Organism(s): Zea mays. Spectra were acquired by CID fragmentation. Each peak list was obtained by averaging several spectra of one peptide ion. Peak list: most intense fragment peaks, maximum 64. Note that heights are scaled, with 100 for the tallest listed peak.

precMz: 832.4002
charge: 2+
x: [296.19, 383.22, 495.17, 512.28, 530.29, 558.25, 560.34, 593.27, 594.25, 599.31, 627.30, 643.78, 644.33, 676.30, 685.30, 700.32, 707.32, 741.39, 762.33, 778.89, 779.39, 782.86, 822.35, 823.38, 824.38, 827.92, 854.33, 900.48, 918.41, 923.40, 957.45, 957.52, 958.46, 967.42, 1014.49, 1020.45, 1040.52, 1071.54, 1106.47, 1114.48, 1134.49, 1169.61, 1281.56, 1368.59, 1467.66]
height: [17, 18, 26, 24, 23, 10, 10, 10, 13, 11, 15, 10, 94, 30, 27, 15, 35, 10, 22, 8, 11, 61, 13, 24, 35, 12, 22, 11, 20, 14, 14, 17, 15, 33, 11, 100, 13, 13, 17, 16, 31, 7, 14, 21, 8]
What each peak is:
| m/z | ion |
|---|---|
| 495.17 | y3 |
| 594.25 | y4 |
| 707.32 | y5 |
| 822.35 | y6 |
| 923.40 | y7 |
| 1020.45 | y8 |
| 1134.49 | y9 |
| 1281.56 | y10 |
| 1368.59 | y11 |
| 1467.66 | y12 |
| 782.86 | y13++ |
| 296.19 | b3 |
| 383.22 | b4 |
| 530.29 | b5 |
| 644.33 | b6 |
| 741.39 | b7 |
| 957.45 | b9 |
| 1169.61 | b11 |
| 676.30 | y11-NH3++ |
| 512.28 | b5-H2O |
| 627.30 | b6-NH3 |
| 823.38 | precursor-H2O++ |
| 958.46 | b9 13C |
Hits:
- VPVSFNPTDLVC(cam)C(cam)R, probability 0.99
Modified residues: carbamidomethylation on C12 and carbamidomethylation on C13 | Chemical formula: C71H114N20O22S2 | Theoretical neutral mass: 1662.7858 Da | Explained intensity: 64% | Bond coverage: 11 of 13 | Species: Zea mays